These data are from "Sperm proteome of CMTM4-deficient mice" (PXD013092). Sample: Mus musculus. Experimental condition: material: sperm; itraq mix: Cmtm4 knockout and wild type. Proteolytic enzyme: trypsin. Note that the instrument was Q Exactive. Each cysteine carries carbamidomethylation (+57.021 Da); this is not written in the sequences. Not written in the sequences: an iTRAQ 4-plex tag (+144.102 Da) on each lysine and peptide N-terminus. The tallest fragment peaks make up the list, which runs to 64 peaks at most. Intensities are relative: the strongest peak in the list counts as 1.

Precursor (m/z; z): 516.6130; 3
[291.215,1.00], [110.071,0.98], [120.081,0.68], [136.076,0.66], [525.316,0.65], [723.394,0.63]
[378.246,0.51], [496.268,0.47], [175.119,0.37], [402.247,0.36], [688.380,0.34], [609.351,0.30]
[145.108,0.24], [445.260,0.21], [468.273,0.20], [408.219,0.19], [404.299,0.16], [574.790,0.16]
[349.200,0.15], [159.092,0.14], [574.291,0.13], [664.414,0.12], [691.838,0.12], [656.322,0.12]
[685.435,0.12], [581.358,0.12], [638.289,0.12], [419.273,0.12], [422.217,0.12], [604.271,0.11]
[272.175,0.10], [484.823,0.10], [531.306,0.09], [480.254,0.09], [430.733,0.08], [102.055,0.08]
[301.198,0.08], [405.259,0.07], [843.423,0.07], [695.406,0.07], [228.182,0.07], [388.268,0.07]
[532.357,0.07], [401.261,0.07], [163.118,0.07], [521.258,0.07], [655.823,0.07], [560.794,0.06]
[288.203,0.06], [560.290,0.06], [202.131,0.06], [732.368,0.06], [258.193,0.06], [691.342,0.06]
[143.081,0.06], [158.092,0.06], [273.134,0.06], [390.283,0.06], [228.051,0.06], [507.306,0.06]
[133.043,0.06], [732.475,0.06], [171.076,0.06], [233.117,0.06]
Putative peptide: GFFLNHYFSK
ID confidence: confident, 99%
Other possibilities: none close
Theoretical neutral mass: 1546.8176 Da
Bond coverage: 9 of 9
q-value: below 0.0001
Protein: Prostaglandin reductase-3 (Ptgr3, Q8BGC4)
Position in protein: 302-311
Precursor neutral mass: 1546.817 Da
Order taken from the database: none
Interpreted peaks:
[291.215,1.00] y1+, [110.071,0.98] Imm-H, [120.081,0.68] Imm-F, [136.076,0.66] Imm-Y, [525.316,0.65] y3+, [723.394,0.63] b5+
[378.246,0.51] y2+, [496.268,0.47] b3+, [175.119,0.37] none, [402.247,0.36] none, [688.380,0.34] y4+, [609.351,0.30] b4+
[145.108,0.24] intact tag, [445.260,0.21] none, [468.273,0.20] a3+, [408.219,0.19] none, [404.299,0.16] none, [574.790,0.16] none
[349.200,0.15] b2+, [159.092,0.14] none, [574.291,0.13] none, [664.414,0.12] none, [691.838,0.12] none, [656.322,0.12] none
[685.435,0.12] none, [581.358,0.12] a4+, [638.289,0.12] none, [419.273,0.12] none, [422.217,0.12] b6-NH3++, [604.271,0.11] none
[272.175,0.10] none, [484.823,0.10] none, [531.306,0.09] none, [480.254,0.09] none, [430.733,0.08] b6++, [102.055,0.08] none
[301.198,0.08] none, [405.259,0.07] none, [843.423,0.07] b6-NH3+, [695.406,0.07] none, [228.182,0.07] none, [388.268,0.07] none
[532.357,0.07] none, [401.261,0.07] none, [163.118,0.07] none, [521.258,0.07] none, [655.823,0.07] none, [560.794,0.06] none
[288.203,0.06] none, [560.290,0.06] none, [202.131,0.06] b1+, [732.368,0.06] none, [258.193,0.06] none, [691.342,0.06] none
[143.081,0.06] none, [158.092,0.06] none, [273.134,0.06] none, [390.283,0.06] none, [228.051,0.06] none, [507.306,0.06] y3-H2O+
[133.043,0.06] none, [732.475,0.06] none, [171.076,0.06] none, [233.117,0.06] none